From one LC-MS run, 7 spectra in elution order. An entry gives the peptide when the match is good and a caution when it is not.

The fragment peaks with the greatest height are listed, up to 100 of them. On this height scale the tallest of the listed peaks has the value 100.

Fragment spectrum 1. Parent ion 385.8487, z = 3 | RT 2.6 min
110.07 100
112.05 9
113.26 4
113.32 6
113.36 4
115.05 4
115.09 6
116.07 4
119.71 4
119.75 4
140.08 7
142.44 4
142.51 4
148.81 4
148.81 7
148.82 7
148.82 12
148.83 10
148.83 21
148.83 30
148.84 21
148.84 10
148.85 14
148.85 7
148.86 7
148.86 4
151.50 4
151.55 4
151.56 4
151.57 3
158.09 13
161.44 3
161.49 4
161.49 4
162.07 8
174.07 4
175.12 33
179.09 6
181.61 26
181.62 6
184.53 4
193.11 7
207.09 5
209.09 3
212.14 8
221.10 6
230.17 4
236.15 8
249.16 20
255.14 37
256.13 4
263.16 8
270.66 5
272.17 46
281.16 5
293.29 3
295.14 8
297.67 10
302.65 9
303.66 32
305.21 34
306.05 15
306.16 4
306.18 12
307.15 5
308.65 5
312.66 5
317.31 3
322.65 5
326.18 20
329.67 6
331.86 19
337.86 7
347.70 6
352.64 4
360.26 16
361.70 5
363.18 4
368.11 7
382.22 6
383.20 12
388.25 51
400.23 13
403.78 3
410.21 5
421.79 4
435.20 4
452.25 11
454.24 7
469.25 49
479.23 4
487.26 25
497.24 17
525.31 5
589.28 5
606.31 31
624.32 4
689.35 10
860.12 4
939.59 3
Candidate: unknown

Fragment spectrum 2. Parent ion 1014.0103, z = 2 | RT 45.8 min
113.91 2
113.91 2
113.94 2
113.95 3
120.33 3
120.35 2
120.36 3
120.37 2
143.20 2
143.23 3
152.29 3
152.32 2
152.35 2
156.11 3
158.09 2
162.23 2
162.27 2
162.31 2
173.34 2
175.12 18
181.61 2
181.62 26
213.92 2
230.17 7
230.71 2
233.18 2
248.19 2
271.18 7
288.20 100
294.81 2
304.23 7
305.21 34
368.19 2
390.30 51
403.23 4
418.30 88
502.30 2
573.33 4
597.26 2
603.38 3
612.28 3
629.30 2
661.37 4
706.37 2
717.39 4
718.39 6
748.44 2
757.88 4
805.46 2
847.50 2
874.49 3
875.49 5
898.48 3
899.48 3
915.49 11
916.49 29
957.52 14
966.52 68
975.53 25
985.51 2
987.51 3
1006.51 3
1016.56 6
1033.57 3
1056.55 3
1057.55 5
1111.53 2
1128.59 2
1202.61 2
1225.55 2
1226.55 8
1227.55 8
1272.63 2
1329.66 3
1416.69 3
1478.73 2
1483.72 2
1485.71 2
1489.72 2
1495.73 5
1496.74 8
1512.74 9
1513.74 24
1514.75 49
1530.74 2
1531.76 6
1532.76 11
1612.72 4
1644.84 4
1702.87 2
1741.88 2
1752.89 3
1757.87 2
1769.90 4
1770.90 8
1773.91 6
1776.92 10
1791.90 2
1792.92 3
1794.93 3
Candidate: [TMTpro]-LPSGSGAAS[Phospho]PTGSAVDIR
Assignment confidence: very strong, 98%
Peaks accounted for: 158.09 = y1-NH3, 175.12 = y1, 271.18 = y2-NH3, 288.20 = y2, 305.21 = tag ion, 390.30 = a1, 403.23 = y3, 418.30 = b1, 502.30 = y4, 573.33 = y5, 717.39 = y7, 874.49 = b7, 915.49 = y9

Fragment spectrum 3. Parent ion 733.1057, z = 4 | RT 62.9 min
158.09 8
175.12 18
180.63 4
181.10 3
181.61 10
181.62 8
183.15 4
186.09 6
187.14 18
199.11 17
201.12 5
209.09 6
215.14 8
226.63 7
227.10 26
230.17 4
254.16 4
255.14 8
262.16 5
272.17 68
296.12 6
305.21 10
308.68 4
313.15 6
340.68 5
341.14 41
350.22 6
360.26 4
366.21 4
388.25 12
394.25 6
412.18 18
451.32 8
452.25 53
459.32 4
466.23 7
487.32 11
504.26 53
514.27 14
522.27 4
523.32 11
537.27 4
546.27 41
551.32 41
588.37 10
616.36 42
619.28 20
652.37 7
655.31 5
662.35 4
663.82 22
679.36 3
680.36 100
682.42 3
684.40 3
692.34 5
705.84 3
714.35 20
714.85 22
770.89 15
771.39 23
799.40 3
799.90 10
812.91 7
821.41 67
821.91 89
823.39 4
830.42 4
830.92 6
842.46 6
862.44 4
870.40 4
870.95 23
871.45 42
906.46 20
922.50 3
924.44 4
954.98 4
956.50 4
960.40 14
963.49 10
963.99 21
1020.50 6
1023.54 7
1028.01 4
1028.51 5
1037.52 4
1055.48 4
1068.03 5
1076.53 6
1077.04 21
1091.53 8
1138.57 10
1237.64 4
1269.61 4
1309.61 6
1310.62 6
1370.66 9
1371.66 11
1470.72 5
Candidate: [TMTpro]-M[Oxidation]VEPENAVTITPLRPEDDYS[Phospho]PR
Assignment confidence: very strong, 99%
Peaks accounted for: 158.09 = y1-NH3, 175.12 = y1, 181.10 = int TP-H2O, 186.09 = int NA, 187.14 = int TI-CO, 199.11 = int TP, 201.12 = int VT, 209.09 = int EP-H2O, 215.14 = int TI, 227.10 = int EP, 254.16 = y2-H2O, 255.14 = y2-NH3, 272.17 = y2, 305.21 = tag ion, 341.14 = int PEN, 412.18 = int PENA, 452.25 = b1, 487.32 = b2-CH4SO, 504.26 = y4-H3PO4, 523.32 = a2, 551.32 = b2, 616.36 = b3-CH4SO, 619.28 = y5-H3PO4, 652.37 = a3, 662.35 = b3-H2O, 663.82 = y11-H3PO4++, 680.36 = b3, 714.35 = y12-H3PO4++, 714.85 = y12-H3PO4++ isotope, 770.89 = y13-H3PO4++, 771.39 = y13-H3PO4++ isotope, 821.41 = y14-H3PO4++, 821.91 = y14-H3PO4++ isotope, 842.46 = b5-CH4SO, 870.40 = y14++, 870.95 = y15-H3PO4++, 871.45 = y15-H3PO4++ isotope, 906.46 = b5, 956.50 = b6-CH4SO, 960.40 = y8-H3PO4, 963.49 = y17-H3PO4++, 963.99 = y17-H3PO4++ isotope, 1020.50 = b6, 1028.01 = y18-H3PO4++, 1028.51 = y18-H3PO4++ isotope, 1076.53 = y19-H3PO4++, 1091.53 = b7

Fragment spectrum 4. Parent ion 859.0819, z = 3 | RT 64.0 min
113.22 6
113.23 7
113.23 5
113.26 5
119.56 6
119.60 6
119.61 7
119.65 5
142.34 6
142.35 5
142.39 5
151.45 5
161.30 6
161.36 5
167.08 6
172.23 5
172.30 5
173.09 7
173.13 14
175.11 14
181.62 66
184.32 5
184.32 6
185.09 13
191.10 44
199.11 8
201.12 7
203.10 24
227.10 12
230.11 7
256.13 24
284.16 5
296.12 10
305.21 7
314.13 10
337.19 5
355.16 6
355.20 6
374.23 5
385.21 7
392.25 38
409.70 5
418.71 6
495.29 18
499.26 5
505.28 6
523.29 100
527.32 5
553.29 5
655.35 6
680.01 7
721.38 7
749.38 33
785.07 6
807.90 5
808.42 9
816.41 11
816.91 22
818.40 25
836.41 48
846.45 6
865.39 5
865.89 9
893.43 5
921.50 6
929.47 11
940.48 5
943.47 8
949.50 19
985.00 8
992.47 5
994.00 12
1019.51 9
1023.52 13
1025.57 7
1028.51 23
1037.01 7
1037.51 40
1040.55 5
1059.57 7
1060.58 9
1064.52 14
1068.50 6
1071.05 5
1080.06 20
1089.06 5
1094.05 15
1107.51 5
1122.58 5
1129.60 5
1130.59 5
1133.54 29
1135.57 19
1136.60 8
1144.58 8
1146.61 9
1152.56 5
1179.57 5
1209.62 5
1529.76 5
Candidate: unassigned

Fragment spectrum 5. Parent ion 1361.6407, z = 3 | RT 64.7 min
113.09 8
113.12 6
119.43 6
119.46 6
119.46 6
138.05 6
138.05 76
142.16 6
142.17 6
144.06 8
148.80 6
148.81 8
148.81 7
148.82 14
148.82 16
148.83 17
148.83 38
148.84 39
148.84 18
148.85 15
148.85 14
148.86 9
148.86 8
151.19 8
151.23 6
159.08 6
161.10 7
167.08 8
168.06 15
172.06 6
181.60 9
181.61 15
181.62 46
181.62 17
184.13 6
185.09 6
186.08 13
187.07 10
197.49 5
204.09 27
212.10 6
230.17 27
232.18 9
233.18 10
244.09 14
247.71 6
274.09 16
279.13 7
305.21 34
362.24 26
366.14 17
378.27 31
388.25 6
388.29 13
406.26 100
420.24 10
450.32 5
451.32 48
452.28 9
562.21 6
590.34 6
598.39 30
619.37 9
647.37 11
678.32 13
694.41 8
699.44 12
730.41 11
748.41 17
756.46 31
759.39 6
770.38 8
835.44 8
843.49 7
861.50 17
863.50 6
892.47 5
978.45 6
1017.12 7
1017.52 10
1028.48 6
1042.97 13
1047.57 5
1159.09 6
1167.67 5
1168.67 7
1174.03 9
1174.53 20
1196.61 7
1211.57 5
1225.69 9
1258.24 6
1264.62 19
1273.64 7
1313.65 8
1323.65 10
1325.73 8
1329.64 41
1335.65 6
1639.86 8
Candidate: [TMTpro]-TPSSGTMS[Phospho]SADDLDEREPPSPSETGPNSLGTFK[TMTpro]
Assignment confidence: weak, 40%
Alternatives: [TMTpro]-TPSSGTMSS[Phospho]ADDLDEREPPSPSETGPNSLGTFK[TMTpro] (very weak, 20%); [TMTpro]-TPSSGTMSSADDLDEREPPS[Phospho]PSETGPNSLGTFK[TMTpro] (very weak, 15%); [TMTpro]-TPSS[Phospho]GTMSSADDLDEREPPSPSETGPNSLGTFK[TMTpro] (very weak, 5%); anything else (very weak, 20%)
Localization is not certain.
Peaks accounted for (first sequence): 305.21 = tag ion, 378.27 = a1, 406.26 = b1, 451.32 = y1, 590.34 = b3, 598.39 = y2, 699.44 = y3, 756.46 = y4, 835.44 = b6, 1159.09 = y19-NH3++, 1167.67 = y8, 1168.67 = y8 isotope, 1174.03 = b20-H3PO4++, 1174.53 = b20-H3PO4++ isotope, 1325.73 = y10

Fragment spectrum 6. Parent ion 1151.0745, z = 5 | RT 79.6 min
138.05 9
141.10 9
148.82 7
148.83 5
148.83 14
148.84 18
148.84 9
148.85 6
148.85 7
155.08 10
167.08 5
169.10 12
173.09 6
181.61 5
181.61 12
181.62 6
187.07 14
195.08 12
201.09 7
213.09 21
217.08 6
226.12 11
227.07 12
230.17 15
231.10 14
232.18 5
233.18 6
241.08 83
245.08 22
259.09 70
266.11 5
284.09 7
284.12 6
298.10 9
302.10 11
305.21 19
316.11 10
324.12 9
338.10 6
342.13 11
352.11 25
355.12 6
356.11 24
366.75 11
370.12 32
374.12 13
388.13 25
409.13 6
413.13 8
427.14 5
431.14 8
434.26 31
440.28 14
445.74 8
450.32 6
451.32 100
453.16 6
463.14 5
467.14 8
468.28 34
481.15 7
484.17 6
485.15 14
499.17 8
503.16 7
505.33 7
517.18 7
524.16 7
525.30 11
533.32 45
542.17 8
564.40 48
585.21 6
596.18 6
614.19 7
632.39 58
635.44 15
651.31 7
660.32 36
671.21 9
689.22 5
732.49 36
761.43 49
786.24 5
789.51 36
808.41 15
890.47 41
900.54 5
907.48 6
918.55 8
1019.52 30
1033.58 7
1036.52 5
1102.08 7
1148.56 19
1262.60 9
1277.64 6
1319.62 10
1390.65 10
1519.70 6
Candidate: not identified

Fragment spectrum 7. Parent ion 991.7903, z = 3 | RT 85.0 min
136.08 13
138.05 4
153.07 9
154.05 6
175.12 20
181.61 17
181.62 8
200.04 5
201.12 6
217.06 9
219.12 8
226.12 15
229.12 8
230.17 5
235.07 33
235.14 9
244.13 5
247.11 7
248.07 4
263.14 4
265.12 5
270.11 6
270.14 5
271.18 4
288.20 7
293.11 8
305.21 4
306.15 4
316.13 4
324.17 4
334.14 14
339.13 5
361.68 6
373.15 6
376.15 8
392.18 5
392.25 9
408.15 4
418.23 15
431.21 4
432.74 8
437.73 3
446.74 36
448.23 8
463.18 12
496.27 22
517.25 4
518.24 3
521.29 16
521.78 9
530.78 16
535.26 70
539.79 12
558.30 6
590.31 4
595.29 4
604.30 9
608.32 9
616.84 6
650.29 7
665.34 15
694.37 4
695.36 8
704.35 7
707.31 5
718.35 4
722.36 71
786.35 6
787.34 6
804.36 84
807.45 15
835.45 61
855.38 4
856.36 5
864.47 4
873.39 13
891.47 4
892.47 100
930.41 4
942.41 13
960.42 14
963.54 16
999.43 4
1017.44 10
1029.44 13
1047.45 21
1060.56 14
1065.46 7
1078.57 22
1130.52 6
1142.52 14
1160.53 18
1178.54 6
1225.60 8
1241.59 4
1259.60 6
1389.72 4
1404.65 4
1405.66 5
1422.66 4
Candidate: [TMTpro]-SESGGLGVSM[Oxidation]VEYVLSSS[Phospho]PGDSC[Carbamidomethyl]LR
Assignment confidence: strong, 95%
Peaks accounted for: 136.08 = imm Y, 175.12 = y1, 201.12 = int LS, 217.06 = int SM[Oxidation]-H2O, 219.12 = int M[Oxidation]V-CO, 226.12 = int GVS-H2O, 229.12 = int VE, 235.07 = int SM[Oxidation], 235.14 = int YV-CO, 244.13 = int GVS, 247.11 = int M[Oxidation]V, 248.07 = int SC[Carbamidomethyl], 263.14 = int YV, 265.12 = int EY-CO, 270.11 = int PGD, 271.18 = y2-NH3, 288.20 = y2, 293.11 = int EY, 305.21 = tag ion, 316.13 = int VSM[Oxidation]-H2O, 334.14 = int VSM[Oxidation], 376.15 = int M[Oxidation]VE, 392.18 = int VEY, 392.25 = b1, 431.21 = y3-NH3, 448.23 = y3, 463.18 = int SM[Oxidation]VE, 517.25 = y4-H2O, 518.24 = y4-NH3, 521.29 = b2, 535.26 = y4, 590.31 = b3-H2O, 608.32 = b3, 650.29 = y5, 665.34 = b4, 694.37 = a5, 704.35 = b5-H2O, 707.31 = y6, 722.36 = b5, 786.35 = y7-H2O, 787.34 = y7-NH3, 804.36 = y7, 807.45 = a6, 835.45 = b6, 864.47 = a7, 873.39 = y8-H3PO4, 892.47 = b7, 960.42 = y9-H3PO4, 1047.45 = y10-H3PO4, 1060.56 = b9-H2O, 1078.57 = b9, 1160.53 = y11-H3PO4, 1225.60 = b10, 1259.60 = y12-H3PO4, 1389.72 = b12-CH4SO, 1422.66 = y13-H3PO4

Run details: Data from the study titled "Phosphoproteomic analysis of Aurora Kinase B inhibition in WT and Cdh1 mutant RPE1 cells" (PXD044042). This one is from Homo sapiens. The study asks how inhibition of Aurora kinase B with barasertib changes protein phosphorylation in wild-type and Cdh1 mutant RPE1 cells. Conditions were multiplexed with TMT16 labelling, and phosphopeptides were enriched and analysed; both runs hold the pooled labelled mix. Conditions of this sample: strain: RPE1; material: cells; tmt mix: wild type and Cdh1 mutant, barasertib and untreated. Cleavage enzyme: trypsin. Precursors were fragmented using HCD; instrument: Orbitrap Eclipse.